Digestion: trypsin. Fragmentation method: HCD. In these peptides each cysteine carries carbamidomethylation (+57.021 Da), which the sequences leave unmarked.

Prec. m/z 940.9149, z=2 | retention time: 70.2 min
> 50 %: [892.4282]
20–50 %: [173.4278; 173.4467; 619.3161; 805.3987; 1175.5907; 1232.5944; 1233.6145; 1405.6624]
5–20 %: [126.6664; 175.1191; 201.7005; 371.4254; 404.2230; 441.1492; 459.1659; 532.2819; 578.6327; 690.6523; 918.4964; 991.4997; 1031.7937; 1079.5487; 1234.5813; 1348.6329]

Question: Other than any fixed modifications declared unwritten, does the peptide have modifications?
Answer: No, nothing to report.

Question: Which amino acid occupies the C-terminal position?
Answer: Arginine, i.e. R.

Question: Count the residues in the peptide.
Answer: Residues: 19.

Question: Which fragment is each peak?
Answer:
ion	m/z
y7	892.4282
y11	1232.5944
y10	1175.5907
y5	619.3161
y6	805.3987
y8	991.4997
y4	532.2819
y3	404.2230
b6-H2O	459.1659
y1	175.1191

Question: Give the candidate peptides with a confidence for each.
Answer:
  MGSGGSGDGPSVSWSQQTR 99%

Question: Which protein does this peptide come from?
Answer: Centrosomal protein CCDC61 (Ccdc61, Q3UJV1), residues 369 to 387.

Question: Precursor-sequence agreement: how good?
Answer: Compared with the calculated m/z (940.9132), the error amounts to +1.8 ppm.